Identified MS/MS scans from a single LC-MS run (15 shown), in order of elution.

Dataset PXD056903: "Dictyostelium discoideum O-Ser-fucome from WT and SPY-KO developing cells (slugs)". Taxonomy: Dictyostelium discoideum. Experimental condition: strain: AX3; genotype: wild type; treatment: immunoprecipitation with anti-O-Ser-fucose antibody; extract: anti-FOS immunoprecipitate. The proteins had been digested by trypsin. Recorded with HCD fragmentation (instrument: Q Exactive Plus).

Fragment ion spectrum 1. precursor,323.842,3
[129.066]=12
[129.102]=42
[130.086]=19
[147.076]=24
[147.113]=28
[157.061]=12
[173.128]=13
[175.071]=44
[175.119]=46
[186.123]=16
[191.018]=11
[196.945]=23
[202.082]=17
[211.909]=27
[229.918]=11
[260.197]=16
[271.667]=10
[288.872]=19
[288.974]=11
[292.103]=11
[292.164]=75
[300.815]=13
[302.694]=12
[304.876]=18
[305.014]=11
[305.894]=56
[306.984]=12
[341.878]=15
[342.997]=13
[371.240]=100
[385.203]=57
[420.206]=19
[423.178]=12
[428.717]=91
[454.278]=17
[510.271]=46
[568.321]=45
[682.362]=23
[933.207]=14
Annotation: y1-18 = 129.102; y1-17 = 130.086; y1 = 147.113; a2 = 173.128; y2 = 260.197; y7^2 = 385.203; y8-17^2 = 420.206; NNGH internal = 423.178; y8^2 = 428.717; y4 = 454.278; y5 = 568.321; y6 = 682.362
Putative peptide: LSSNNGHIK - confident
Molecular formula: C40H68N14O14
Source protein: GATA zinc finger domain-containing protein 7 (gtaG, Q55C49)
Species: Dictyostelium discoideum
Measured neutral mass: 968.504 Da

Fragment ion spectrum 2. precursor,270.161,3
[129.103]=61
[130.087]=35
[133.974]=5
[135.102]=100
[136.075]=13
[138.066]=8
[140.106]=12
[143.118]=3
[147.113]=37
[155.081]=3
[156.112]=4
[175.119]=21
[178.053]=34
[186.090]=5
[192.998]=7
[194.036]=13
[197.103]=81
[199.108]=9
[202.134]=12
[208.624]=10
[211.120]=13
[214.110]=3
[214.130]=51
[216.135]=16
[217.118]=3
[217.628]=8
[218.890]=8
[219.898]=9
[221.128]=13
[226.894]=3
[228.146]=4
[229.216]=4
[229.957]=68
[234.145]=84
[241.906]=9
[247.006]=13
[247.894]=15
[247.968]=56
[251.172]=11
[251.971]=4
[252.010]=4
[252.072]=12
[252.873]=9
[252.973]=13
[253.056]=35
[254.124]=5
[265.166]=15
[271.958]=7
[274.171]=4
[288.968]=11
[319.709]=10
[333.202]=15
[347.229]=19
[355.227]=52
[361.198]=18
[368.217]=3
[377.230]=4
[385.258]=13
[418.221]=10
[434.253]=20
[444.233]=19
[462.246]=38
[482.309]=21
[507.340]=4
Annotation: y1-18 = 129.103; y1-17 = 130.087; y1 = 147.113; b2-17 = 197.103; b2 = 214.130; y2-18 = 216.135; y2-17 = 217.118; y2 = 234.145; a3 = 333.202; y3 = 347.229; b3 = 361.198; a4 = 434.253; b4-18 = 444.233; b4 = 462.246
Putative peptide: GRFTISK - fairly confident
Molecular formula: C36H61N11O10
Source protein: SAP domain-containing protein (DDB_G0272945, Q559G0)
Species: Dictyostelium discoideum
Measured neutral mass: 807.461 Da

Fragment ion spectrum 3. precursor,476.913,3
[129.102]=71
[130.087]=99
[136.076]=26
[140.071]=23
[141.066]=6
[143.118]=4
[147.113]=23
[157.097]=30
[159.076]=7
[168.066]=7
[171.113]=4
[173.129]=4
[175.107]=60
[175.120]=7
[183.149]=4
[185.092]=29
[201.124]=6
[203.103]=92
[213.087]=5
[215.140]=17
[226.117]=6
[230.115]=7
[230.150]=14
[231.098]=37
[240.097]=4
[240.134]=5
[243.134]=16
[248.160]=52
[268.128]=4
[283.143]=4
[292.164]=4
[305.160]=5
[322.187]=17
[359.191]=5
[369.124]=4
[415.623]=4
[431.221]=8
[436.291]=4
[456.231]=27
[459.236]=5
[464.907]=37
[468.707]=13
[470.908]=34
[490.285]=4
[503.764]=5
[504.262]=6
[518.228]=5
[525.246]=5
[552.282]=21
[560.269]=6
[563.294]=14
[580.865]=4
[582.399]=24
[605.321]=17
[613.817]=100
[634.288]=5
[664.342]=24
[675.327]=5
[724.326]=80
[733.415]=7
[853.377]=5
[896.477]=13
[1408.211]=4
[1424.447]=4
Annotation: y1-18 = 129.102; y1-17 = 130.087; immonium Y = 136.076; y1 = 147.113; a2 = 175.107; b2-18 = 185.092; b2 = 203.103; ET-18 internal = 213.087; IE-28 internal = 215.140; TQ internal = 230.115; y2-18 = 230.150; ET internal = 231.098; IE internal = 243.134; y2 = 248.160; YK internal = 292.164; y3-18 = 359.191; precursor-18^3 = 470.908; y4 = 490.285; y8-18^2 = 503.764; y8-17^2 = 504.262; y9^2 = 563.294; y5 = 605.321; y10^2 = 613.817; y11^2 = 664.342; y6 = 733.415; y7 = 896.477
Putative peptide: TTTTQYKDIETK - confident
Molecular formula: C61H101N15O24
Source protein: Uncharacterized protein DDB_G0286463 (DDB_G0286463, Q54LW6)
Species: Dictyostelium discoideum
Measured neutral mass: 1427.717 Da

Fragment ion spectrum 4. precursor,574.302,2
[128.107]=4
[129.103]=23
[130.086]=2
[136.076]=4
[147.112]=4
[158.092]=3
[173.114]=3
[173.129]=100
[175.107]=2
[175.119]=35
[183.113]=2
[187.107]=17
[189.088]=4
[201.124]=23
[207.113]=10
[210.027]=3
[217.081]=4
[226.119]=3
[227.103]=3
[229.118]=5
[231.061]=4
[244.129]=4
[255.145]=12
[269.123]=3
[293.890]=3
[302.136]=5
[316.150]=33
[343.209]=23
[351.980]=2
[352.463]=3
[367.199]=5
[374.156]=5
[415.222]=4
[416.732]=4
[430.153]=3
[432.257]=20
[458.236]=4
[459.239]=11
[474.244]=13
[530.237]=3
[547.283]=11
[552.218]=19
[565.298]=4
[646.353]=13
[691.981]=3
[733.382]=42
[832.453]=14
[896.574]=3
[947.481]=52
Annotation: y1-17 = 158.092; a2 = 173.129; y1 = 175.119; b2-18 = 183.113; VS internal = 187.107; b2 = 201.124; ID internal = 229.118; DK internal = 244.129; DVS internal = 302.136; b3 = 316.150; y6^2 = 367.199; b4 = 415.222; y7^2 = 416.732; y3 = 432.257; y8^2 = 474.244; y4 = 547.283; precursor-18^2 = 565.298; y5 = 646.353; y6 = 733.382; y7 = 832.453; y8 = 947.481
Putative peptide: SIDVSVDKER - confident
Molecular formula: C47H82N14O19
Source protein: V-type proton ATPase subunit E (vatE, O00780)
Species: Dictyostelium discoideum
Measured neutral mass: 1146.589 Da

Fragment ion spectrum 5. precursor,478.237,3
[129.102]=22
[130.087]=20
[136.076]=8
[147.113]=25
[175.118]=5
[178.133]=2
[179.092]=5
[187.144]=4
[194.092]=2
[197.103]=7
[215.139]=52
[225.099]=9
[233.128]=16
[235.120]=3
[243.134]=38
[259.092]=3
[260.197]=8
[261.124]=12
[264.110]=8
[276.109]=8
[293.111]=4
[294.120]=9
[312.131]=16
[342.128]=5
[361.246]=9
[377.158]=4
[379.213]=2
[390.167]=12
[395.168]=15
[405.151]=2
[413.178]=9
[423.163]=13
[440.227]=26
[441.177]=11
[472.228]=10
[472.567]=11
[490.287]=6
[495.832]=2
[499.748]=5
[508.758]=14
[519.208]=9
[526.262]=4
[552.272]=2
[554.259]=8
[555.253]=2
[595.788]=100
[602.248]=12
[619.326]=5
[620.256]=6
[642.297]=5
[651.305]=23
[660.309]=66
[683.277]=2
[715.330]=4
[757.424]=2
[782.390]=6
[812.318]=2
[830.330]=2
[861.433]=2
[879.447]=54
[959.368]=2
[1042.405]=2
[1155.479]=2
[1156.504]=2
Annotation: y1-18 = 129.102; y1-17 = 130.087; immonium Y = 136.076; y1 = 147.113; SH-28 internal = 197.103; a2 = 215.139; SH internal = 225.099; PY-28 internal = 233.128; HP internal = 235.120; b2 = 243.134; EE internal = 259.092; y2 = 260.197; PY internal = 261.124; YE internal = 293.111; SSH-18 internal = 294.120; SSH internal = 312.131; y3 = 361.246; PYE internal = 390.167; y7^2 = 440.227; precursor-17^3 = 472.567; y4 = 490.287; y8-18^2 = 499.748; y8^2 = 508.758; PYEE internal = 519.208; a5 = 526.262; y9^2 = 552.272; b5 = 554.259; y10^2 = 595.788; y5 = 619.326; PYEET internal = 620.256; b6 = 651.305; y11^2 = 660.309; y6 = 782.390; y7-18 = 861.433; y7 = 879.447
Putative peptide: IESSHPYEETIK - confident
Molecular formula: C63H97N15O23
Source protein: RCR-type E3 ubiquitin transferase (DDB_G0284853, Q54P29)
Species: Dictyostelium discoideum
Measured neutral mass: 1431.689 Da

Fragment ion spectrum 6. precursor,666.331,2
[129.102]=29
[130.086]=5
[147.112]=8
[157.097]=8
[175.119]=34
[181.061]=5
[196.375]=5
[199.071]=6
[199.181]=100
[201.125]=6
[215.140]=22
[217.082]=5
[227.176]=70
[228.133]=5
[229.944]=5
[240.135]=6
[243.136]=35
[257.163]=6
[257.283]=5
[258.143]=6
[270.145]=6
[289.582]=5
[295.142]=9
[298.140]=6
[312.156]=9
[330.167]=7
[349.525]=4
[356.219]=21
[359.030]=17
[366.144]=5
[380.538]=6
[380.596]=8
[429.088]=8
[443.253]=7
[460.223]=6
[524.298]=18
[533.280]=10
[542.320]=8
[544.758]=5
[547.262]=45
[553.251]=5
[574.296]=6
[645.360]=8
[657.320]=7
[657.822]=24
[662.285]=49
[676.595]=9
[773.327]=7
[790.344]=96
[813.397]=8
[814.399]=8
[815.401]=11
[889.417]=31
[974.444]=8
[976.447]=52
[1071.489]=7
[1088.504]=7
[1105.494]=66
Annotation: y1 = 175.119; ES-18 internal = 199.071; a2 = 199.181; LE-28 internal = 215.140; ES internal = 217.082; b2 = 227.176; VQ internal = 228.133; LE internal = 243.136; LES-18 internal = 312.156; LES internal = 330.167; b3 = 356.219; b4 = 443.253; y4 = 460.223; b5-18 = 524.298; b5 = 542.320; y5 = 547.262; y10^2 = 553.251; precursor-18^2 = 657.320; precursor-17^2 = 657.822; y6 = 662.285; y7-17 = 773.327; y7 = 790.344; y8 = 889.417; y9 = 976.447; y10 = 1105.494
Putative peptide: LLESVQDSNGNR - confident
Molecular formula: C53H90N18O22
Source protein: Integrator complex subunit 3 homolog (ints3, Q55EZ4)
Species: Dictyostelium discoideum
Measured neutral mass: 1330.647 Da

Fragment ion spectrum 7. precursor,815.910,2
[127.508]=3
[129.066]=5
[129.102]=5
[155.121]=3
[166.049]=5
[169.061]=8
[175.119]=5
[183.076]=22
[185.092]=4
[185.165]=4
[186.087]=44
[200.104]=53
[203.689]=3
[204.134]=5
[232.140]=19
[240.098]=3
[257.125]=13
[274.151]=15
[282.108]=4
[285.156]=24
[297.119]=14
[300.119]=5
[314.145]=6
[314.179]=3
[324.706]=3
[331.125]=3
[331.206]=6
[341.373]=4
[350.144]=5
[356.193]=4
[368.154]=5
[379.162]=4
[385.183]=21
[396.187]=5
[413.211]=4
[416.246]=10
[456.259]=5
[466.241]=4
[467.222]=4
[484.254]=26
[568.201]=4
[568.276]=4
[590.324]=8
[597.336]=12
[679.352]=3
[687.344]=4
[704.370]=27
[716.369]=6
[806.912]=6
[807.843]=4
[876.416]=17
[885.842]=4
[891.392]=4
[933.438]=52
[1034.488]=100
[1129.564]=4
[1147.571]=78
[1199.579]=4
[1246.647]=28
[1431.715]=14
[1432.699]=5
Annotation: y1 = 175.119; b2-17 = 183.076; QG internal = 186.087; b2 = 200.104; y2 = 232.140; b3-17 = 240.098; b3 = 257.125; GQV internal = 285.156; QGQ internal = 314.145; y3-17 = 314.179; DNT internal = 331.125; y3 = 331.206; b4-17 = 368.154; b4 = 385.183; a5 = 456.259; b5-18 = 466.241; y10^2 = 467.222; b5 = 484.254; y6 = 590.324; b6 = 597.336; y7-17 = 687.344; y7 = 704.370; y15^2 = 716.369; precursor-18^2 = 806.912; y9 = 876.416; y10 = 933.438; y11 = 1034.488; y12-18 = 1129.564; y12 = 1147.571; b13 = 1199.579; y13 = 1246.647; y15 = 1431.715
Putative peptide: AQGQVITGGDNTGTVGR - confident
Molecular formula: C65H111N23O26
Source protein: cAMP-inducible prespore protein D7 (D7, P54682)
Species: Dictyostelium discoideum
Measured neutral mass: 1629.805 Da

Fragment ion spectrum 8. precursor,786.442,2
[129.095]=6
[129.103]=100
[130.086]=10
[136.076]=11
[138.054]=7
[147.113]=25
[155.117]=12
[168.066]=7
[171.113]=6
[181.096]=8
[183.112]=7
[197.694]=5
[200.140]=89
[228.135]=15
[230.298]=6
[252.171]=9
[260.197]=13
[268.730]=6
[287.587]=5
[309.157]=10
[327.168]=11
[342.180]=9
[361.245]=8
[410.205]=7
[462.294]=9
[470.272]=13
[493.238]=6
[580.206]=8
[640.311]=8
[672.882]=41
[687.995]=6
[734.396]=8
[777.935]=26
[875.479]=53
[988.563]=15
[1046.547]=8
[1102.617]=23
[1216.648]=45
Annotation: y1-18 = 129.103; y1-17 = 130.086; y1 = 147.113; a2 = 200.140; b2 = 228.135; y2 = 260.197; PTQ-18 internal = 309.157; PTQ internal = 327.168; NNL internal = 342.180; y3 = 361.245; y4 = 462.294; b4 = 470.272; y12^2 = 672.882; precursor-17^2 = 777.935; y8 = 875.479; y9 = 988.563; y10 = 1102.617; y11 = 1216.648
Putative peptide: NIKNNLSPTQTTLK - confident
Molecular formula: C67H118N20O23
Source protein: Nuclear pore complex protein DDB_G0274915 (DDB_G0274915, Q555D2)
Species: Dictyostelium discoideum
Measured neutral mass: 1570.869 Da

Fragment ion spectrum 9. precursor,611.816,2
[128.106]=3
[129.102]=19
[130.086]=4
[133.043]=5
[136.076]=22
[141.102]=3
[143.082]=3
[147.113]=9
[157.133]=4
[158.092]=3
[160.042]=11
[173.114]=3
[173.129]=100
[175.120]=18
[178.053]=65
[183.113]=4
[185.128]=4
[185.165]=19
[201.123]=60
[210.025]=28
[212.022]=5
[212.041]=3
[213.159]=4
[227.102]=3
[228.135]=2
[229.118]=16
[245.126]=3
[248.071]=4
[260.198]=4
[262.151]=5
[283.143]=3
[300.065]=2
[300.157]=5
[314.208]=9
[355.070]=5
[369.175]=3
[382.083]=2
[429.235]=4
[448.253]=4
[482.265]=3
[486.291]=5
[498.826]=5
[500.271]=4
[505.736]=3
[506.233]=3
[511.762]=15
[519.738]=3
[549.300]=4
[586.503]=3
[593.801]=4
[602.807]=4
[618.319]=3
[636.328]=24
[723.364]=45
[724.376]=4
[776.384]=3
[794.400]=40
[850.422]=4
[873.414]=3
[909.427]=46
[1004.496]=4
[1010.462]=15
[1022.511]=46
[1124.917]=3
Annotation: y1-17 = 158.092; a2 = 173.129; y1 = 175.120; b2-18 = 183.113; b2 = 201.123; LD internal = 229.118; y2-17 = 245.126; y2 = 262.151; LDA internal = 300.157; b3 = 314.208; b4 = 429.235; y4 = 448.253; b5-18 = 482.265; b5 = 500.271; y10^2 = 511.762; y5 = 549.300; precursor-18^2 = 602.807; y6-18 = 618.319; y6 = 636.328; y7 = 723.364; y8-18 = 776.384; y8 = 794.400; y9 = 909.427; y10-18 = 1004.496; y10 = 1022.511
Putative peptide: SILDASSTSVSR - confident
Molecular formula: C49H87N15O21
Source protein: Uncharacterized protein DDB_G0288629 (DDB_G0288629, Q54IN6)
Species: Dictyostelium discoideum
Measured neutral mass: 1221.617 Da

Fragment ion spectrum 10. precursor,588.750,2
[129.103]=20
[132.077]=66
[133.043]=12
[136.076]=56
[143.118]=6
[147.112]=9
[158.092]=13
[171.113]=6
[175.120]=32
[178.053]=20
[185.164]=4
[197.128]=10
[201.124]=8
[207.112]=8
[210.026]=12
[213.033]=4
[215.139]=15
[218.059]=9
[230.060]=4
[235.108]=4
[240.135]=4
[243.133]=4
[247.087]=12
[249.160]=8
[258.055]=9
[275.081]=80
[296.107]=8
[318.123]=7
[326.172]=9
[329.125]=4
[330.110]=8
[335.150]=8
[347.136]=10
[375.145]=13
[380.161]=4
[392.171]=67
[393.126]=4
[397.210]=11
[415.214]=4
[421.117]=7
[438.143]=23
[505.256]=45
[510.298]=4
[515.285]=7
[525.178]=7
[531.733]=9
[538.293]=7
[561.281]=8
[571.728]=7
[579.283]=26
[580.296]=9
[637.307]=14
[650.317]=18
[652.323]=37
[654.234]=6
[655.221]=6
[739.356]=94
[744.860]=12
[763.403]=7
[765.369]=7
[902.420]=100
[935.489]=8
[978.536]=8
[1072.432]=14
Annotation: immonium C(cam) = 133.043; immonium Y = 136.076; IG-28 internal = 143.118; y1-17 = 158.092; IG internal = 171.113; y1 = 175.120; SF-28 internal = 207.112; GC(+57.02) internal = 218.059; SF internal = 235.108; a2 = 247.087; b2-17 = 258.055; b2 = 275.081; y2-17 = 318.123; y2 = 335.150; y3-17 = 375.145; y3 = 392.171; b3-17 = 421.117; b3 = 438.143; y4 = 505.256; b4 = 525.178; y8^2 = 531.733; y5 = 652.323; b5-18 = 654.234; b5-17 = 655.221; y6 = 739.356; y7 = 902.420
Putative peptide: NC(+57.02)YSFIGC(+57.02)R - confident
Molecular formula: C49H73N15O15S2
Measured neutral mass: 1175.485 Da

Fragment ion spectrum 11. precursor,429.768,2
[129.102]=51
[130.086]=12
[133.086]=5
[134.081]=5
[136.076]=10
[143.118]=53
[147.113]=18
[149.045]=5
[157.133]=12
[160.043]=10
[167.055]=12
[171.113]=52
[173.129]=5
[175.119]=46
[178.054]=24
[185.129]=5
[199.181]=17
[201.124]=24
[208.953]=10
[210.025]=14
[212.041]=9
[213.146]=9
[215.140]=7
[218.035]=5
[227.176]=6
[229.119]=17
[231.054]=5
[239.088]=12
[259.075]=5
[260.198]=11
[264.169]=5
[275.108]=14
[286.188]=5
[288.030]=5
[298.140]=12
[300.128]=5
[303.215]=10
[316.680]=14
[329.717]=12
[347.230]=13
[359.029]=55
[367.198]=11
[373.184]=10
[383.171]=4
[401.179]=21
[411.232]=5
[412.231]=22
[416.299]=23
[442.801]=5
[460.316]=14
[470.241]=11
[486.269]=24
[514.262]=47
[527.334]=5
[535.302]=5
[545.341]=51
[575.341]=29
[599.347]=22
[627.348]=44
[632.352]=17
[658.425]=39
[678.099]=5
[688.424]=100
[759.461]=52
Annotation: y1-18 = 129.102; y1-17 = 130.086; a2 = 143.118; y1 = 147.113; b2 = 171.113; y2 = 260.198; y3 = 347.230; y4 = 460.316; y5 = 575.341; b6 = 599.347; y6 = 688.424; y7 = 759.461
Putative peptide: VAIDLSLK - confident
Molecular formula: C39H71N9O12
Source protein: Probable cytochrome b-c1 complex subunit 7 (DDB_G0286171, Q54M82)
Species: Dictyostelium discoideum
Measured neutral mass: 857.521 Da

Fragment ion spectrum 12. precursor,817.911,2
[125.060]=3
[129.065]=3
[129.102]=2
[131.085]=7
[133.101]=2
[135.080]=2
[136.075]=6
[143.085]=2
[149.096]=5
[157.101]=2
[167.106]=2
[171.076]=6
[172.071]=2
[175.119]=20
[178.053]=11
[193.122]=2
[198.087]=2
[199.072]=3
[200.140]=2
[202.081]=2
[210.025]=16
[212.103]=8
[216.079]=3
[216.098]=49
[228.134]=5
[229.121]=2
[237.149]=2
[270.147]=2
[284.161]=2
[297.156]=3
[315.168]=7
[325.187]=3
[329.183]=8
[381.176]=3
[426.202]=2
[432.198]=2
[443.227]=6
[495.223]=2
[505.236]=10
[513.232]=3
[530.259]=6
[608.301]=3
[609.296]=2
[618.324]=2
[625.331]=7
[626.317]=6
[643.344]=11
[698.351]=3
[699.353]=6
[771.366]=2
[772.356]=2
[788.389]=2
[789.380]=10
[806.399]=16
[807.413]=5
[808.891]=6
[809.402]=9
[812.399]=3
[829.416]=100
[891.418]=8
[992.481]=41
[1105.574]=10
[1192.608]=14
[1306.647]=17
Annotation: immonium Y = 136.075; y1 = 175.119; b2-18 = 198.087; b2-17 = 199.072; NI-28 internal = 200.140; NS internal = 202.081; PN internal = 212.103; b2 = 216.098; NI internal = 228.134; INS-18 internal = 297.156; INS internal = 315.168; PNL internal = 325.187; b3 = 329.183; b4-17 = 426.202; b4 = 443.227; y4 = 505.236; b5-17 = 513.232; b5 = 530.259; y5 = 618.324; b6-18 = 625.331; b6-17 = 626.317; b6 = 643.344; b7-18 = 788.389; b7-17 = 789.380; b7 = 806.399; precursor-17^2 = 809.402; y7-17 = 812.399; y7 = 829.416; y8 = 992.481; y9 = 1105.574; y10 = 1192.608; y11 = 1306.647
Putative peptide: TNINSLYPNLSQDR - confident
Molecular formula: C69H111N21O25
Source protein: Nuclear pore complex protein DDB_G0274915 (DDB_G0274915, Q555D2)
Species: Dictyostelium discoideum
Measured neutral mass: 1633.807 Da

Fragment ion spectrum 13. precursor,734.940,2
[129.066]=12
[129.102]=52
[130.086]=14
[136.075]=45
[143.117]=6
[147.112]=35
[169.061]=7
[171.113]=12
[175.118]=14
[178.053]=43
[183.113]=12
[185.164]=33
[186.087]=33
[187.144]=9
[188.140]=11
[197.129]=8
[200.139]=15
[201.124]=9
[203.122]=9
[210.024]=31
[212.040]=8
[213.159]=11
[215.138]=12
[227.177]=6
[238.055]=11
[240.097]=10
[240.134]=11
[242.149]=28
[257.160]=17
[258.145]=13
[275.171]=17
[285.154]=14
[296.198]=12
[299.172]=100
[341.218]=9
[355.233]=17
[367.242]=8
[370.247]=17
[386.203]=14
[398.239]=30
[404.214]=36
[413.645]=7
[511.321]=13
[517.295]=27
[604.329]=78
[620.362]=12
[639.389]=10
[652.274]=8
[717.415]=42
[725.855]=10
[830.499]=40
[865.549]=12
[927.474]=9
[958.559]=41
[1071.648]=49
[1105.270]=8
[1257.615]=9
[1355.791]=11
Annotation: y1-18 = 129.102; y1-17 = 130.086; a2 = 143.117; y1 = 147.112; b2 = 171.113; IS-18 internal = 183.113; VL-28 internal = 185.164; GQ internal = 186.087; IS internal = 201.124; VL internal = 213.159; LI internal = 227.177; LQ internal = 242.149; y2-18 = 257.160; y2-17 = 258.145; y2 = 275.171; GQV internal = 285.154; b3 = 299.172; QVL internal = 341.218; LQL internal = 355.233; a4 = 370.247; y3-18 = 386.203; b4 = 398.239; y3 = 404.214; b5 = 511.321; y4 = 517.295; y5 = 604.329; b6 = 639.389; y6 = 717.415; y7 = 830.499; b8 = 865.549; y8 = 958.559; y9 = 1071.648; y12 = 1355.791
Putative peptide: IGQVLQLISIEQK - confident
Molecular formula: C66H117N17O20
Source protein: Clathrin heavy chain (chcA, P25870)
Species: Dictyostelium discoideum
Measured neutral mass: 1467.865 Da

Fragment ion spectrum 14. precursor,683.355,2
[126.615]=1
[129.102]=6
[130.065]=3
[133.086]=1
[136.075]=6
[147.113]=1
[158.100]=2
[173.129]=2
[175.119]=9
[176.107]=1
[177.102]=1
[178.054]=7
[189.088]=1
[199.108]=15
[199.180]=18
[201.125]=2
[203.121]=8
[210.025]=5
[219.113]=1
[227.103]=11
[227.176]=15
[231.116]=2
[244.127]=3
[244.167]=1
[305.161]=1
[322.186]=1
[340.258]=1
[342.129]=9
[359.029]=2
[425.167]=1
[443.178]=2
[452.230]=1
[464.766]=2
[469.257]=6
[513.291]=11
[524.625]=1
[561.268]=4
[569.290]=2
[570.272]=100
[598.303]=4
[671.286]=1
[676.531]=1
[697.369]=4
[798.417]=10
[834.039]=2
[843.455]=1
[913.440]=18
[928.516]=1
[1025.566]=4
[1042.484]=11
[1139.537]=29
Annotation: TV-28 internal = 173.129; y1 = 175.119; PE-28 internal = 199.108; a2 = 199.180; TV internal = 201.125; PE internal = 227.103; b2 = 227.176; y2-17 = 305.161; y2 = 322.186; PED internal = 342.129; PEDT internal = 443.178; y3-17 = 452.230; y3 = 469.257; y9-18^2 = 561.268; y9^2 = 570.272; y4 = 598.303; PEDTVE internal = 671.286; y5 = 697.369; y6 = 798.417; y7 = 913.440; y8 = 1042.484; y9 = 1139.537
Putative peptide: ILPEDTVEFFR - confident
Molecular formula: C64H96N14O19
Source protein: ATP synthase subunit d, mitochondrial (DDB_G0277213, Q86K89)
Species: Dictyostelium discoideum
Measured neutral mass: 1364.695 Da

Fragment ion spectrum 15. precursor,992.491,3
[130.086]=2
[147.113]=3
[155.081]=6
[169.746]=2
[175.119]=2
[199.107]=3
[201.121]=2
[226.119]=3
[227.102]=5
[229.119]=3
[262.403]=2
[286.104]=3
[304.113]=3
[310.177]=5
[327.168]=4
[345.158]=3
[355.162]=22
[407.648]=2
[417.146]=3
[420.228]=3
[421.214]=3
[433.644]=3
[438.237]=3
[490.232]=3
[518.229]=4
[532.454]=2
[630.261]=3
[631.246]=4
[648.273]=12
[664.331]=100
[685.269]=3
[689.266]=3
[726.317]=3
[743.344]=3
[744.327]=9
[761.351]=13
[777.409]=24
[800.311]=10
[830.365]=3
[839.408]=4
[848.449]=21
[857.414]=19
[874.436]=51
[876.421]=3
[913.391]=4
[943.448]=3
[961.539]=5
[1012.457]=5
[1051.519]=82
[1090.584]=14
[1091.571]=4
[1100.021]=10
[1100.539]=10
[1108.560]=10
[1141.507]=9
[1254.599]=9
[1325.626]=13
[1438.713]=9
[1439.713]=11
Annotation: y1-17 = 130.086; y1 = 147.113; PG internal = 155.081; PE-28 internal = 199.107; PGA internal = 226.119; PE internal = 227.102; DL internal = 229.119; b3-18 = 286.104; b3 = 304.113; y2 = 310.177; PGAT internal = 327.168; MNV internal = 345.158; PEQ internal = 355.162; b4-18 = 417.146; y3-18 = 420.228; y3-17 = 421.214; y3 = 438.237; PEQY internal = 518.229; b6-18 = 630.261; b6-17 = 631.246; b6 = 648.273; y5 = 664.331; b7-18 = 743.344; b7-17 = 744.327; b7 = 761.351; y6 = 777.409; y7 = 848.449; b8-17 = 857.414; b8 = 874.436; y8 = 961.539; y19^2 = 1051.519; y9 = 1090.584
Putative peptide: SSEMNVLIPGATENDDLVELAIPEQYK - fairly confident
Molecular formula: C129H207N31O47S
Source protein: Adenylyl cyclase-associated protein (cap, P54654)
Species: Dictyostelium discoideum
Measured neutral mass: 2974.451 Da